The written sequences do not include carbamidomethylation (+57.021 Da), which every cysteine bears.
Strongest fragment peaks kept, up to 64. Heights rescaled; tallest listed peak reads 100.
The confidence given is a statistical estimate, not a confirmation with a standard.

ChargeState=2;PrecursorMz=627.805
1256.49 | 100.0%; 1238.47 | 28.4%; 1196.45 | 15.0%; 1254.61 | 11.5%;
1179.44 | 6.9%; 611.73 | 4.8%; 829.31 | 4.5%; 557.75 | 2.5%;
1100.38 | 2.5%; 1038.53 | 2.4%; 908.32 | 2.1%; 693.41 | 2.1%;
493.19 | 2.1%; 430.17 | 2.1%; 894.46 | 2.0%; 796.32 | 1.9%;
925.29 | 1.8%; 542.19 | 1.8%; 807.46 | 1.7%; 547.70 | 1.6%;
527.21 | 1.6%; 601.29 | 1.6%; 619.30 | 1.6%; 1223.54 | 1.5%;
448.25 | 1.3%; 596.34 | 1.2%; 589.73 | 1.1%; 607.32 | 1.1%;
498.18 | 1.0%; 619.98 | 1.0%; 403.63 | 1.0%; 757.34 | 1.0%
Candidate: SQ[+0.9840]GSSNPHNVVK
Match confidence: strong
Calculated mass: 1253.6000 Da; Intensity explained: 11%; Cleavages seen: 6 of 11; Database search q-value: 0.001; Residues whose order the peaks leave open: S1-Q2, G3-S4, N9-K12
Peaks accounted for: 596.34 y5, 693.41 y6, 807.46 y7, 894.46 y8, 1038.53 y10, 796.32 b8, 619.30 p-17(2+), 1254.61 p

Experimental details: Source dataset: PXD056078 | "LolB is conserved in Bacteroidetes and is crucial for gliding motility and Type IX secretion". organism=Flavobacterium johnsoniae. Protease: trypsin. Measurements were performed with timsTOF Pro as the instrument.